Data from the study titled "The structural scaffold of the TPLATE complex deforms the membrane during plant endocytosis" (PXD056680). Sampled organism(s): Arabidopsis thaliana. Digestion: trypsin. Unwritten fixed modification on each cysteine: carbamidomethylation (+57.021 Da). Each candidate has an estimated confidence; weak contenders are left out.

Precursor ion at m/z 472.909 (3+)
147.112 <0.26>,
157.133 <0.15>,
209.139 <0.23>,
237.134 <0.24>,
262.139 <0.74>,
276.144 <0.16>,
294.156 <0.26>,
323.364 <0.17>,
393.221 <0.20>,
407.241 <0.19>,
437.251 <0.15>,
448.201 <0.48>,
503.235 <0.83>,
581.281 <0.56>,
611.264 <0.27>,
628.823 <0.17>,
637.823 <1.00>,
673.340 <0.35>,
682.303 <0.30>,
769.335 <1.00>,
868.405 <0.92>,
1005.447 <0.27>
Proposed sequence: AALGVHVSAYGEDK (prob. 99%)
PTMs: none | Molecular formula: C62H97N17O21 | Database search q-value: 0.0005 | Stretches of unproven order: G4-V5, G11-E12
Marked peaks: 147.112 y1, 209.139 internal VH-28, 237.134 internal VH, 262.139 y2, 294.156 internal GVH, 393.221 internal GVHV, 407.241 internal LGVH, 448.201 y4, 503.235 y9(2+), 581.281 y11(2+), 611.264 y5, 628.823 y12-18(2+), 637.823 y12(2+), 673.340 y13(2+), 682.303 y6, 769.335 y7, 868.405 y8